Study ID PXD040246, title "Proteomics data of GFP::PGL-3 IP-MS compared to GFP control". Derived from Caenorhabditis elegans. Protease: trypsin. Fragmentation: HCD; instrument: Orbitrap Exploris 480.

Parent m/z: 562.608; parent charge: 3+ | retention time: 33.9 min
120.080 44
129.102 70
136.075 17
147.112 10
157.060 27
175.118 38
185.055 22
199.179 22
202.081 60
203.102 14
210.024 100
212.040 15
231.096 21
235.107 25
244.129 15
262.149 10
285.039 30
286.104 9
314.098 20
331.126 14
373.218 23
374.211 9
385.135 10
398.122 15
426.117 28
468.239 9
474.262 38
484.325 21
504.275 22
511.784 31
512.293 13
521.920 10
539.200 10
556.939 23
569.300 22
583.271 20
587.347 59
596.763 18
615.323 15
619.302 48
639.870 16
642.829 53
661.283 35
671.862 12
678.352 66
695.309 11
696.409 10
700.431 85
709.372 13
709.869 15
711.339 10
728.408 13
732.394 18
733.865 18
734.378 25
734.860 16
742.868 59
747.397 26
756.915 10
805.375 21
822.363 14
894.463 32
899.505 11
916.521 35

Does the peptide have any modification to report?
No reportable modification.

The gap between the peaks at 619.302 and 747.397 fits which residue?
With a residue mass of 128.095, lysine (K) matches the gap of 128.095.

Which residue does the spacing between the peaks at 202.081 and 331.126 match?
The residue mass of glutamate (E) is 129.043, which matches the gap of 129.045.

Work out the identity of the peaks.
{"175.118": "y1 +R", "262.149": "y2 +S", "504.275": "y4 +EI", "619.302": "y5 +D", "747.397": "y6 +K", "894.463": "y7 +F", "511.784": "y8 2+ +K", "569.300": "y9 2+ +D", "642.829": "y10 2+ +F", "678.352": "y11 2+ +A", "742.868": "y12 2+ +E", "202.081": "b2 +SN", "331.126": "b3 +E", "244.129": "y4-NH3 2+", "733.865": "y12-H2O 2+", "185.055": "b2-NH3", "314.098": "b3-NH3", "385.135": "b4-NH3", "120.080": "imm. F"}

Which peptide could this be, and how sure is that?
SNEAFDKFKDEISR - 99%

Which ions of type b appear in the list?
b2 and b3.

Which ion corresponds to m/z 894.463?
m/z: 894.463 | Ion: y7 | Description: the last 7 residues (FKDEISR), charge 1+

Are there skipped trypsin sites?
Uncut after K7 and K9; total 2.